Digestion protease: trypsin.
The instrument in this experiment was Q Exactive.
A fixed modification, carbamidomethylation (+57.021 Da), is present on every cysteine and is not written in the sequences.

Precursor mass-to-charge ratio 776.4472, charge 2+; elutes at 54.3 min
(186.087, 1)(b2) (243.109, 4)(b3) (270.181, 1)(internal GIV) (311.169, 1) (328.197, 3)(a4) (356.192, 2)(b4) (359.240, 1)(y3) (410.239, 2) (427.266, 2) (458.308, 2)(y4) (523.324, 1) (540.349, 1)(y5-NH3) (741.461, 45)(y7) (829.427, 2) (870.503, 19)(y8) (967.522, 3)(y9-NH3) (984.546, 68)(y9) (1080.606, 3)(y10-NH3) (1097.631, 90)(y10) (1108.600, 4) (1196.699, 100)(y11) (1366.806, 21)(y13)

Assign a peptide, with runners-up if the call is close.
GQGIVLNEPSVVAIR
How sure: 99%

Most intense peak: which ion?
For m/z 1196.699, the assignment is y11: the last 11 residues (VLNEPSVVAIR), charge 1+.

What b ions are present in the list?
b2, b3 and b4.

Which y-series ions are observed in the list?
y3, y4, y7, y8, y9, y10, y11 and y13.